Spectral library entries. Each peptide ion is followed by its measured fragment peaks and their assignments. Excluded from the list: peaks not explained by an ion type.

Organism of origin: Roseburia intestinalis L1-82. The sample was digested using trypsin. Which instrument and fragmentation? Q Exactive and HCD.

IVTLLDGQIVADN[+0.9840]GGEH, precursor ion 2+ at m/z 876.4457
143.118	282	int VA-CO
156.077	595	y_1+
171.113	153	int VA
173.129	250	int VT-CO
183.113	216	int VT-H2O
185.165	814	a_2+
186.087	229	int GQ
187.144	785	int TL-CO
197.128	263	int TL-H2O
199.180	228	int LL-CO
201.123	401	int VT
213.160	880	b_2+
215.139	771	int TL
227.175	247	int LL
229.118	207	int LD
242.150	142	int QI
286.139	242	int LDG
296.197	999	b_3-H2O+
301.115	167	int DGQ
314.207	923	b_3+
328.223	276	int TLL
399.162	579	y_4+
409.281	438	b_4-H2O+
414.198	196	int LDGQ
427.292	317	b_4+
514.188	424	y_5+
629.215	331	y_6+
700.253	764	y_7+
799.322	749	y_8+
912.405	369	y_9+
1097.483	546	y_11+
1212.512	656	y_12+
1325.594	343	y_13+
How sure: 99%

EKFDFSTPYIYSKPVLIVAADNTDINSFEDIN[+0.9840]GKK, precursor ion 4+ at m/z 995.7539
310.212	755	int PVL
331.124	136	int DNT
332.229	733	y_3+
374.208	223	int PYI
379.197	307	int YSK
387.202	261	b_3-H2O+
405.213	557	b_3+
423.296	443	int PVLI
447.256	834	y_4+
502.229	247	b_4-H2O+
519.758	154	y_9++
520.235	210	b_4+
522.365	262	int PVLIV
537.269	159	int PYIY
560.340	570	y_5+
593.402	181	int PVLIVA
649.299	163	b_5-H2O+
667.309	138	b_5+
675.367	375	y_6+
752.396	178	int PYIYSK
804.409	438	y_7+
837.379	245	b_7-H2O+
855.385	363	b_7+
951.479	322	y_8+
958.493	243	b_16++
1015.029	255	b_17++
1038.510	756	y_9+
1115.502	233	b_9+
1135.531	254	y_10-NH3+
1152.553	999	y_10+
1187.609	174	y_22++
1188.112	335	y_22++ M+1
1210.576	152	b_10-H2O+
1211.577	162	b_10-H2O+ M+1
1228.587	359	b_10+
1265.628	257	y_11+
1266.635	273	y_11+ M+1
1380.668	386	y_12+
1381.662	412	y_12+ M+1
1391.652	172	b_11+
1481.710	189	y_13+
1595.750	183	y_14+
1710.777	184	y_15+
1764.800	161	y_16-NH3+
1781.819	160	y_16+
1782.810	191	y_16+ M+1
1852.864	262	y_17+
How sure: 98%